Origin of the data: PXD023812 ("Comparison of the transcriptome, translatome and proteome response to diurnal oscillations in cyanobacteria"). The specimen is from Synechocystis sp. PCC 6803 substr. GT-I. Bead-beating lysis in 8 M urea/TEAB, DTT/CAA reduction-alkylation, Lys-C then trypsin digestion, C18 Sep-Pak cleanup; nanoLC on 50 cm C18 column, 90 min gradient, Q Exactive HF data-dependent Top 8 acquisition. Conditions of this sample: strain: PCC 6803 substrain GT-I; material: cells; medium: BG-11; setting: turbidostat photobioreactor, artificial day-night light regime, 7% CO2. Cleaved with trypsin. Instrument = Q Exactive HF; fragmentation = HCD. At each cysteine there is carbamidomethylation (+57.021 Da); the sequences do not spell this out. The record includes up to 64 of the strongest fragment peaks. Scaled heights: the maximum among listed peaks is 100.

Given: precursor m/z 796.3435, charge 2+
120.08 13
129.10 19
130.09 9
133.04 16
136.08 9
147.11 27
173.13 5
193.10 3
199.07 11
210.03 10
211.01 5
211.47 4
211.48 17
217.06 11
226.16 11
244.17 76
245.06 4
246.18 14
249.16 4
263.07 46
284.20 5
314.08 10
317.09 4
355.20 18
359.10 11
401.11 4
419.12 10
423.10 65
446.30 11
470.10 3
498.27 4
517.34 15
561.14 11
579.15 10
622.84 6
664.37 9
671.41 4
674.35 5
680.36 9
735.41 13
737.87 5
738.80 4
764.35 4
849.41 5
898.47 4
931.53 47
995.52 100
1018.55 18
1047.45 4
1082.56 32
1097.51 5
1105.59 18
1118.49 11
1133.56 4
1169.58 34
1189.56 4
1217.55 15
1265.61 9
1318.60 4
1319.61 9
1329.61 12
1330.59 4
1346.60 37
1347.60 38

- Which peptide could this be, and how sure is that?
  M(ox)DCSSPYAM(ox)ASLVK
Estimated probability: 99%

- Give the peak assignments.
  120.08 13 ?
129.10 19 y1-H2O
130.09 9 y1-NH3
133.04 16 imm(C(cam))
136.08 9 imm(Y)
147.11 27 y1
173.13 5 ?
193.10 3 ?
199.07 11 b2-CH4SO
210.03 10 ?
211.01 5 ?
211.47 4 ?
211.48 17 ?
217.06 11 ?
226.16 11 ?
244.17 76 ?
245.06 4 b2-H2O
246.18 14 y2
249.16 4 ?
263.07 46 b2
284.20 5 ?
314.08 10 ?
317.09 4 ?
355.20 18 ?
359.10 11 b3-CH4SO
401.11 4 ?
419.12 10 ?
423.10 65 b3
446.30 11 y4
470.10 3 ?
498.27 4 y9(2+)
517.34 15 y5
561.14 11 ?
579.15 10 b5-H2O
622.84 6 ?
664.37 9 y6
671.41 4 y7-CH4SO
674.35 5 ?
680.36 9 ?
735.41 13 y7
737.87 5 ?
738.80 4 ?
764.35 4 prec-CH4SO(2+)
849.41 5 ?
898.47 4 y8
931.53 47 y9-CH4SO
995.52 100 y9
1018.55 18 y10-CH4SO
1047.45 4 ?
1082.56 32 y10
1097.51 5 ?
1105.59 18 y11-CH4SO
1118.49 11 ?
1133.56 4 ?
1169.58 34 y11
1189.56 4 ?
1217.55 15 ?
1265.61 9 y12-CH4SO
1318.60 4 ?
1319.61 9 ?
1329.61 12 y12
1330.59 4 ?
1346.60 37 ?
1347.60 38 ?

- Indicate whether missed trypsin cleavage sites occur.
  None.

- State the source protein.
  Phosphoglucomutase (pgm, P74643), residues 301 to 314.